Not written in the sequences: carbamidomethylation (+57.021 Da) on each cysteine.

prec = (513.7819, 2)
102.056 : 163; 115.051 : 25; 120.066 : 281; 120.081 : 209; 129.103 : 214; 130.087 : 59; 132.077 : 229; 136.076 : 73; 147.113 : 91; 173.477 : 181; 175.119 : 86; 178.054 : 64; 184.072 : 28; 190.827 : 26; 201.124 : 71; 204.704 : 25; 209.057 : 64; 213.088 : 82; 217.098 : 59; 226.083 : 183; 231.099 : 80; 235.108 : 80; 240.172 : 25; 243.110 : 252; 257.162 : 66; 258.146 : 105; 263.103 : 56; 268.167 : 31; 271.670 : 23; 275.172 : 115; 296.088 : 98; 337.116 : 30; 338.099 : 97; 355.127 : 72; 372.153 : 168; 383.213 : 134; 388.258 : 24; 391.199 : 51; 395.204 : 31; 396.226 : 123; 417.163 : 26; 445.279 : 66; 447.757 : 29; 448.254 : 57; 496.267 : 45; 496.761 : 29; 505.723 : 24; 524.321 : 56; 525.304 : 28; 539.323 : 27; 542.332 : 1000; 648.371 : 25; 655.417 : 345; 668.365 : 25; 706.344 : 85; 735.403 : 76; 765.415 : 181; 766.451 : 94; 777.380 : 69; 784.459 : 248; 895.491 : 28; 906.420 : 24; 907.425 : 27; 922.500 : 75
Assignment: NQELPGIQK
P(correct): 99%
Could also be: none
Modified residues: none | Molecular formula: C44H75N13O15 | Monoisotopic mass: 1025.5506 Da | Backbone bonds with an ion: 7 of 8 | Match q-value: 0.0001 | Source protein: ATPase, histidine kinase-, DNA gyrase B-, and HSP90-like domain protein (DVU_1747, Q72B89) | Location: 505-513 | Organism: Nitratidesulfovibrio vulgaris | Measured neutral mass: 1025.549 Da
Ions assigned:
y1: 147.11
y2: 275.17
y3: 388.26
y4: 445.28
y5: 542.33
y5^2: 271.67
y6: 655.42
y7: 784.46
b2: 243.11
b3: 372.15
y1-H2O: 129.10
y1-NH3: 130.09
y2-H2O: 257.16
y2-NH3: 258.15
y5-NH3: 525.30
y7-H2O: 766.45
y8-NH3: 895.49
y8-H2O^2: 447.76
y8-NH3^2: 448.25
b2-NH3: 226.08
b3-NH3: 355.13
internal LPG: 268.17
internal PGIQ: 396.23
E immonium: 102.06

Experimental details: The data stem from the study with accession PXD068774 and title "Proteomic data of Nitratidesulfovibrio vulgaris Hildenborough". Sampled organism(s): Nitratidesulfovibrio vulgaris str. Hildenborough. Experimental condition: strain: Hildenborough DSM 644; material: whole cell pellet; treatment: no sulfamethoxazole; dose: 0 µM; medium: hydrogen, acetate, sulfate; time: day 31, late stationary phase; extract: tryptic digest of crude extract. Protease for the digest: trypsin. Instrument and fragmentation method: Orbitrap Fusion, HCD.